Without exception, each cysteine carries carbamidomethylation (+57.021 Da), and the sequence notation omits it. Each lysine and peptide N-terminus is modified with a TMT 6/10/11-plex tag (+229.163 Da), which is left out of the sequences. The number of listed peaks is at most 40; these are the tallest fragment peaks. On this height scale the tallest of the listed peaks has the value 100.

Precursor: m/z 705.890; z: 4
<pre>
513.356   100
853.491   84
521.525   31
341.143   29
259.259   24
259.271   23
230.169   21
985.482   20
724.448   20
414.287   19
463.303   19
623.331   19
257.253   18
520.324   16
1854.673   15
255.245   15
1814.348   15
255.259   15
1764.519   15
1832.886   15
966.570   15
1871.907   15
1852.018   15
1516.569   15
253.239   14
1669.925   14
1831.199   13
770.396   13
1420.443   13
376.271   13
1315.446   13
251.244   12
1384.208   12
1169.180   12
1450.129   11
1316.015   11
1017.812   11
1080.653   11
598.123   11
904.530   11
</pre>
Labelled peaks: cleaved tag 230.169, PNE internal 341.143, y1 376.271, b2 414.287, y2 463.303, b3 513.356, y3 623.331, b5 724.448, y4 770.396, b6 853.491, b7 966.570, y6 985.482
Top candidate: LAVPNEIIVVPSSSSLTNFCSK, 90%
Modified residues: only the fixed ones
Calculated mass: 2819.5509 Da
Share of listed intensity explained: 47%
Bond coverage: 10 of 21
From protein: Low-density lipoprotein receptor-related protein 4 (MGAL_10B090227, A0A8B6H8C3)
Species: Mytilus galloprovincialis

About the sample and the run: Species of origin: Mytilus galloprovincialis. Recorded for this sample: material: oocytes; multiplexed conditions: seawater control, DMSO 1.5 M, ethylene glycol 1.5 M, each cryoprotectant with flash freezing or monitored slow freezing; fraction: 7. Peptides were produced with trypsin as the protease. Measurements were performed with LTQ Orbitrap Elite as the instrument.